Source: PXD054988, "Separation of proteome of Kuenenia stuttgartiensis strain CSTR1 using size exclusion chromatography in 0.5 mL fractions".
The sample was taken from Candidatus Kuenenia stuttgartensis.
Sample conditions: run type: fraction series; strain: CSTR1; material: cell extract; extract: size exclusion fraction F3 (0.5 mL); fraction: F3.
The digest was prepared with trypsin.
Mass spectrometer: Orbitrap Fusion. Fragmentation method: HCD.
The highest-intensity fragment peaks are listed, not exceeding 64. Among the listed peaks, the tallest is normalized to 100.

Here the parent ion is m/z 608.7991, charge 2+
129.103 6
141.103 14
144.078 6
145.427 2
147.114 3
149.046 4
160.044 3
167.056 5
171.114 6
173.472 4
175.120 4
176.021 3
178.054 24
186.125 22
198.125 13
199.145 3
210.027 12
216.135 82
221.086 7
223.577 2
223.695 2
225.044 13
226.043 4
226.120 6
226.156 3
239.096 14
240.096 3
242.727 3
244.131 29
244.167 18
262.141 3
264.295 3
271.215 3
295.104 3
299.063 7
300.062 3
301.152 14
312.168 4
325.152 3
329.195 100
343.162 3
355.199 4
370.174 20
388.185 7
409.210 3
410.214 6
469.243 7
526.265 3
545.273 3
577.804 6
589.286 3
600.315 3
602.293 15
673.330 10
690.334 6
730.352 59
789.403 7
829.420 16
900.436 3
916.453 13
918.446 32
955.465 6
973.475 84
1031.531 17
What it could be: {"(+57.02)-SVGSVGAGTDPGR": "moderate, 65%"}
Neutral mass: 1215.584 Da
Assigned peaks: 329.195 = y3, 973.475 = y11, 216.135 = a2, 730.352 = y8, 244.131 = b2, 370.174 = b4-H2O, 829.420 = y9, 602.293 = y6, 301.152 = b3, 916.453 = y10, 673.330 = y7, 388.185 = b4, 469.243 = b5-H2O, 226.120 = b2-H2O, 955.465 = y11-H2O, 312.168 = y3-NH3, 175.120 = y1, 526.265 = b6-H2O, 545.273 = y5